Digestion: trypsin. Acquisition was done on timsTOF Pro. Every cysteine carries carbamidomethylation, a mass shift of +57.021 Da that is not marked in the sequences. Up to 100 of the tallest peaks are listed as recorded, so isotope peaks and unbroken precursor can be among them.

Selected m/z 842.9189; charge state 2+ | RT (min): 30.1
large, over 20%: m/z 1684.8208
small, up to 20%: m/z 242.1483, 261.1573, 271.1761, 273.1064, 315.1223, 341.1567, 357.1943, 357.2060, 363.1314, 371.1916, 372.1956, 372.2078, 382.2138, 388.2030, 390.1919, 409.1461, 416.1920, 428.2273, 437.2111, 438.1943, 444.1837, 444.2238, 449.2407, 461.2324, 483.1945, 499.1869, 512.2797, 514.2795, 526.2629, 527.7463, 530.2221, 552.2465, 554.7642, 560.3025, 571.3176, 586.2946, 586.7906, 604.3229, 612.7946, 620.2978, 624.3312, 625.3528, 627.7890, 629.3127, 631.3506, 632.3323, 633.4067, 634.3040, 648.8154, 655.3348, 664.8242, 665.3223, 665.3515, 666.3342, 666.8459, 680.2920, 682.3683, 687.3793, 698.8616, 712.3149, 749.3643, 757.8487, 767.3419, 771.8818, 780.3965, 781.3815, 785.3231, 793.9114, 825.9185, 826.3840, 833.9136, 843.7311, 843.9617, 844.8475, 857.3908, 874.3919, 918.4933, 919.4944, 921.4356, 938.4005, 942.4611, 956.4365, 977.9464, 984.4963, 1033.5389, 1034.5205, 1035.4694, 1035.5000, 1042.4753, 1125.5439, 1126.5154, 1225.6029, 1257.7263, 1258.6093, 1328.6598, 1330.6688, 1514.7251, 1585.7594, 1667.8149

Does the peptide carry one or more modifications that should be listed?
None to report.

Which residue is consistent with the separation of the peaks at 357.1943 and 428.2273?
The residue matching the gap of 71.0330 is alanine (A), residue mass 71.0371.

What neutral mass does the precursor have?
It is 1683.823 Da, since (m/z − 1.00728) × 2 gives that value.

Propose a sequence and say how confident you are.
1. VAWASHDSTVAVAEGGK (prob. 99%)

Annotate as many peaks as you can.
242.1483 is int. AVA, 261.1573 is y3, 357.1943 is b3, 371.1916 is int. AVAE, 390.1919 is y4, 416.1920 is int. AWAS, 428.2273 is b4, 461.2324 is y5, 527.7463 is b10(2+), 560.3025 is y6, 612.7946 is b12(2+), 620.2978 is y13-H2O(2+), 629.3127 is y13(2+), 631.3506 is y7, 634.3040 is b6-H2O, 664.8242 is y14(2+), 665.3223 is y14(2+) 13C, 749.3643 is y15-NH3(2+), 767.3419 is b7, 833.9136 is precursor-H2O(2+), 918.4933 is y10, 919.4944 is y10 13C, 1125.5439 is b11, 1328.6598 is y14, 1514.7251 is y15, 1585.7594 is y16, 1684.8208 is precursor